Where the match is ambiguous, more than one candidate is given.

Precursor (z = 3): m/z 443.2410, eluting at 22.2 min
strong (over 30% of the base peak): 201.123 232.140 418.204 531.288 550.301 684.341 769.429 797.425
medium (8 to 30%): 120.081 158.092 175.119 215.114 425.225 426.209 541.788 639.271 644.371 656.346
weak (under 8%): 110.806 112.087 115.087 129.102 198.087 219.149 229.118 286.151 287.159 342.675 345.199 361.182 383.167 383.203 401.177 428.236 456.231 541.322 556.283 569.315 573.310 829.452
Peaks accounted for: 175.119: y1 +R, 232.140: y2 +G, 361.182: y3 +E, 418.204: y4 +G, 531.288: y5 +I, 644.371: y6 +I, 829.452: y8 +GQ, 550.301: y10 2+ +NR, 229.118: b2 +DL, 556.283: b5 +NRG, 684.341: b6 +Q, 342.675: b6 2+, 797.425: b7 +I, 158.092: y1-NH3, 215.114: y2-NH3, 401.177: y4-NH3, 541.788: y10-NH3 2+, 201.123: a2, 656.346: a6, 769.429: a7, 456.231: internal-NRGQ, 112.087: Imm-R-NH3
Suggested sequence: DLNRGQIIGEGR 0.99
Elemental formula: C54H94N20O19; Theoretical neutral mass: 1326.7004 Da; Precursor mass error: +0.6 ppm; Share of listed intensity explained: 79%; Bonds covered: 9 of 11

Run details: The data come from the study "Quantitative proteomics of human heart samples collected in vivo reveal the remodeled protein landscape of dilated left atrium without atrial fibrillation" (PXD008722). Material from Homo sapiens was analysed. The sample: material: right atrium biopsy; clinical group: mitral valve regurgitation; fraction: 12. The peptides result from digestion with trypsin. The fragmentation method was HCD, and the measurements were made on Q Exactive.